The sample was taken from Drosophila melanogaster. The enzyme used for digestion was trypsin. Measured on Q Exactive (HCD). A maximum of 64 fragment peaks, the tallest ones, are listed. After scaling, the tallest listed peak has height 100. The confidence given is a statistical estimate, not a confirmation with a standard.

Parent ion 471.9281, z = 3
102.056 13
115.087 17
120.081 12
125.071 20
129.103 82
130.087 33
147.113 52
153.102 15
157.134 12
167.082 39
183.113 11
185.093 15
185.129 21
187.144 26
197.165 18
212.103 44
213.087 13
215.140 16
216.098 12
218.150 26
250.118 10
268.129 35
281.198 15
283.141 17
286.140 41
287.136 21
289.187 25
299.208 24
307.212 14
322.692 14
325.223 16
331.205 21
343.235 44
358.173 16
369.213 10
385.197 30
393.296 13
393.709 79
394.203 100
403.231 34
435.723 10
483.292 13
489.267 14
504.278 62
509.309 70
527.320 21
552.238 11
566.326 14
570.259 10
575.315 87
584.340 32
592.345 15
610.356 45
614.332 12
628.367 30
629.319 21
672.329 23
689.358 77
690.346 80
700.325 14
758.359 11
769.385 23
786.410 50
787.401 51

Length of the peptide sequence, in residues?
The peptide is 14 residues long.

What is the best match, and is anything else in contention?
KTLPSTPNATNAAK
Conf.: 0.99
Other possibilities: n/a

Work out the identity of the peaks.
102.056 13 unassigned
115.087 17 unassigned
120.081 12 unassigned
125.071 20 unassigned
129.103 82 y1-H2O
130.087 33 y1-NH3
147.113 52 y1
153.102 15 unassigned
157.134 12 unassigned
167.082 39 int(PS-H2O)
183.113 11 unassigned
185.093 15 int(PS)
185.129 21 unassigned
187.144 26 int(TL-CO)
197.165 18 unassigned
212.103 44 int(PN)
213.087 13 unassigned
215.140 16 int(TL)
216.098 12 int(TN)
218.150 26 y2
250.118 10 unassigned
268.129 35 int(PST-H2O)
281.198 15 unassigned
283.141 17 int(PNA)
286.140 41 int(PST)
287.136 21 int(NAT)
289.187 25 y3
299.208 24 unassigned
307.212 14 unassigned
322.692 14 unassigned
325.223 16 b3-H2O
331.205 21 unassigned
343.235 44 b3
358.173 16 int(ATNA)
369.213 10 unassigned
385.197 30 y8-NH3++
393.296 13 unassigned
393.709 79 y8++
394.203 100 unassigned
403.231 34 y4
435.723 10 y9-NH3++
483.292 13 unassigned
489.267 14 unassigned
504.278 62 y5
509.309 70 b5-H2O
527.320 21 b5
552.238 11 unassigned
566.326 14 unassigned
570.259 10 unassigned
575.315 87 y6
584.340 32 unassigned
592.345 15 unassigned
610.356 45 b6-H2O
614.332 12 unassigned
628.367 30 b6
629.319 21 unassigned
672.329 23 y7-NH3
689.358 77 y7
690.346 80 unassigned
700.325 14 unassigned
758.359 11 unassigned
769.385 23 y8-NH3
786.410 50 y8
787.401 51 unassigned

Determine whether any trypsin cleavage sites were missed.
1 left uncut: after K1.